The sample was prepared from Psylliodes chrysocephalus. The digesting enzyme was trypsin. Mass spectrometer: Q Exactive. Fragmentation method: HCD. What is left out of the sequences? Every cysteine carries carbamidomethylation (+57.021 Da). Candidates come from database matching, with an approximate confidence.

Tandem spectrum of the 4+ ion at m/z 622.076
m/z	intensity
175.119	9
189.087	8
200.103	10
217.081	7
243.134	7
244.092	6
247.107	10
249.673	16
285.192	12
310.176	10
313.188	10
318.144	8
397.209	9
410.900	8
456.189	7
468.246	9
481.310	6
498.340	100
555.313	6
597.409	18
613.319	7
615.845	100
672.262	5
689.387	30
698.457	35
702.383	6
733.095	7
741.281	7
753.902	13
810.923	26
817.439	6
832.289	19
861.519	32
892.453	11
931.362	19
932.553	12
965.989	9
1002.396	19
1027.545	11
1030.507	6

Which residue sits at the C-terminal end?
K, that is, lysine.

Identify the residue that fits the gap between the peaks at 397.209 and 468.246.
The residue matching the gap of 71.037 is alanine (A), residue mass 71.037.

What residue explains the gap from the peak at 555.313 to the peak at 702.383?
The two peaks differ by 147.070; this matches phenylalanine (F), residue mass 147.068.

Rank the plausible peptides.
AAGLLEFYNEFPERPAVIASYK (confident)

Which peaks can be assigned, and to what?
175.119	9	?
189.087	8	?
200.103	10	b3
217.081	7	?
243.134	7	int LE
244.092	6	int NE
247.107	10	?
249.673	16	?
285.192	12	a4
310.176	10	y2
313.188	10	b4
318.144	8	?
397.209	9	y3
410.900	8	y11(3+)
456.189	7	?
468.246	9	y4
481.310	6	?
498.340	100	?
555.313	6	b6
597.409	18	?
613.319	7	?
615.845	100	y11(2+)
672.262	5	?
689.387	30	y12(2+)
698.457	35	?
702.383	6	b7
733.095	7	?
741.281	7	?
753.902	13	y13(2+)
810.923	26	y14(2+)
817.439	6	?
832.289	19	?
861.519	32	?
892.453	11	y15(2+)
931.362	19	?
932.553	12	?
965.989	9	y16(2+)
1002.396	19	?
1027.545	11	?
1030.507	6	y17(2+)
Probably mixed in: SPGWDECVAYTVPLIR (3+, m/z 621.64): y1 at 175.119 | y4 at 498.340 | y5 at 597.409 | b6 at 672.262 | y6 at 698.457 | b7 at 832.289 | y7 at 861.519 | b8 at 931.362 | y8 at 932.553 | b9 at 1002.396